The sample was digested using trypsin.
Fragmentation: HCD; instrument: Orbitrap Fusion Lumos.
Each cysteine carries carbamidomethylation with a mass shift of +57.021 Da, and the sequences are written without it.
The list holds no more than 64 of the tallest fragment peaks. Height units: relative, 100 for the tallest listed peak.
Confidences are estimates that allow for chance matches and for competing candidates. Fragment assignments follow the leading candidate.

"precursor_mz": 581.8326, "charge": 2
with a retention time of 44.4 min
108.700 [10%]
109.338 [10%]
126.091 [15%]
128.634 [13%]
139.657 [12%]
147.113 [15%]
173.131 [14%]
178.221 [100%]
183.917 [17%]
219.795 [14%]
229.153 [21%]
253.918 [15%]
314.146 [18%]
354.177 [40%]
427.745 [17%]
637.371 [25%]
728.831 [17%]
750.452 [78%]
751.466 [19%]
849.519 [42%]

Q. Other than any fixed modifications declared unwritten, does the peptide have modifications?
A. Yes; a diglycine remnant of ubiquitin on K6.

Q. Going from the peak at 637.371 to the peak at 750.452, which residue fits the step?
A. The gap amounts to 113.081; the matching residue is leucine or isoleucine (L/I) at residue mass 113.084.

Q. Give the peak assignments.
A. y1 +K (147.113); y4 +K[GG]FT (637.371); y5 +L (750.452); y6 +V (849.519); b3 +ANQ (314.146)

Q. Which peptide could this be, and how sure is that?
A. ANQVLK[GG]FTK, fairly confident

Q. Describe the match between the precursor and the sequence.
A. The mass error is 0.0 ppm, as the calculated m/z is 581.8326.